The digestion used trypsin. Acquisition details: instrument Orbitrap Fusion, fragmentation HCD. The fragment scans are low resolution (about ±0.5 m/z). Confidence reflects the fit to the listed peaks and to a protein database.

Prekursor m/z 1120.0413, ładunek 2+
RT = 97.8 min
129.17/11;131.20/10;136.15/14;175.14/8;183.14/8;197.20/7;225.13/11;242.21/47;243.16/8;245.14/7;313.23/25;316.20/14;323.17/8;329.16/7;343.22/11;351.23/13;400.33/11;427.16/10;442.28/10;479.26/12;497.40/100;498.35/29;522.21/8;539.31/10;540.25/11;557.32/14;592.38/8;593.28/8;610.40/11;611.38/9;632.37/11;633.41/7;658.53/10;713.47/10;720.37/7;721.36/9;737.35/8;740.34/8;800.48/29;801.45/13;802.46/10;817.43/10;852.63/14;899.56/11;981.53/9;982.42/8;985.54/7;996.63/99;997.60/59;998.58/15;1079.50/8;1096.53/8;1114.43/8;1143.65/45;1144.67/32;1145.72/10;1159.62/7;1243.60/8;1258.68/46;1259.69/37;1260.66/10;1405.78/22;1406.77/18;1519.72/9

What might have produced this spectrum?
#1 LQAEDYNFDFPVSCLPGPVK: 0.99

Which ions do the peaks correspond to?
129.17 y1-18 | 136.15 Y immonium | 225.13 b2-17 | 242.21 b2 | 313.23 b3 | 343.22 y3 | 400.33 y4 | 442.28 b4 | 479.26 y5-18 | 497.40 y5 | 498.35 y5 iso1 | 539.31 b5-18 | 540.25 b5-17 | 557.32 b5 | 592.38 y6-18 | 610.40 y6 | 713.47 y7 | 720.37 b6 | 800.48 y8 | 801.45 y8 iso1 | 817.43 b7-17 | 899.56 y9 | 981.53 b8 | 996.63 y10 | 997.60 y10 iso1 | 1079.50 b9-17 | 1096.53 b9 | 1143.65 y11 | 1144.67 y11 iso1 | 1243.60 b10 | 1258.68 y12 | 1259.69 y12 iso1 | 1405.78 y13 | 1406.77 y13 iso1 | 1519.72 y14

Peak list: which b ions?
b2, b3, b4, b5, b6, b8, b9 and b10.

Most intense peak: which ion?
At m/z 497.40 the ion is y5, which denotes the last 5 residues (PGPVK), charge 1+.

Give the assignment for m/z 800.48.
The annotation at m/z 800.48 is y8, which stands for the last 8 residues (SCLPGPVK), charge 1+.

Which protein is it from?
Sphingomyelin phosphodiesterase 4 (Smpd4, Q6ZPR5), residues 100 to 119.